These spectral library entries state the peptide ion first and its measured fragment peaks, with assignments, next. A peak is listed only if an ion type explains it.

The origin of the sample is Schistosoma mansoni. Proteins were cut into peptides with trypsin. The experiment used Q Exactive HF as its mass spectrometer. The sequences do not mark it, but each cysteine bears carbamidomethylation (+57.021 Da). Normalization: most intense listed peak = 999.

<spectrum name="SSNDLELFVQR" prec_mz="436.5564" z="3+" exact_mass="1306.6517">
<mz_array>102.055 120.081 147.077 158.092 175.071 175.118 228.134 230.076 243.135 286.151 303.177 343.160 386.129 402.245 404.140 472.204 500.195 549.313 662.399 773.435 791.438</mz_array>
<intensity_array>163 957 82 34 31 270 29 106 36 134 318 49 45 607 159 68 45 999 401 41 50</intensity_array>
<assignment>"imm. E" "imm. F" "a2" "y1-NH3" "b2" "y1" "internal-VQ" "internal-ND" "internal-LE" "y2-NH3" "y2" "internal-NDL" "b4-H2O" "y3" "b4" "internal-NDLE" "b5-NH3" "y4" "y5" "y6-H2O" "y6"</assignment>
</spectrum>
Assignment confidence: 0.99

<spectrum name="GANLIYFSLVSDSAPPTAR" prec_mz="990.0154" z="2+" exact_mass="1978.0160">
<mz_array>175.119 243.109 328.198 356.193 452.250 524.283 541.309 699.377 814.413 901.438 1000.507 1200.622 1347.685 1510.752</mz_array>
<intensity_array>118 141 150 108 116 130 593 639 183 235 436 574 276 999</intensity_array>
<assignment>"y1" "b3" "a4" "b4" "b5-NH3" "y5-NH3" "y5" "y7" "y8" "y9" "y10" "y12" "y13" "y14"</assignment>
</spectrum>
Assignment confidence: 0.99

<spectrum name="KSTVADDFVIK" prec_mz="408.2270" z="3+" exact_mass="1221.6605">
<mz_array>86.097 88.040 120.081 129.102 130.086 147.113 201.122 235.107 247.143 260.196 263.102 359.265 378.129 388.254 398.242 416.248 477.197 506.332 621.359 736.389 807.423</mz_array>
<intensity_array>999 133 578 379 191 342 114 69 52 213 51 108 110 47 50 210 60 124 112 189 51</intensity_array>
<assignment>"imm. L/I" "imm. D" "imm. F" "y1-H2O" "y1-NH3" "y1" "internal-TV" "internal-DF-CO" "internal-FV" "y2" "internal-DF" "y3" "internal-DDF" "a4" "b4-H2O" "b4" "internal-DDFV" "y4" "y5" "y6" "y7"</assignment>
</spectrum>
Assignment confidence: 0.99

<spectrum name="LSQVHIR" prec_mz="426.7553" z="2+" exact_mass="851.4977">
<mz_array>72.081 86.097 101.071 110.071 173.128 175.118 216.097 288.203 524.327 652.391 739.423</mz_array>
<intensity_array>102 999 116 130 51 198 44 49 236 141 59</intensity_array>
<assignment>"imm. V" "imm. L/I" "imm. Q" "imm. H" "a2" "y1" "internal-SQ" "y2" "y4" "y5" "y6"</assignment>
</spectrum>
Assignment confidence: 0.99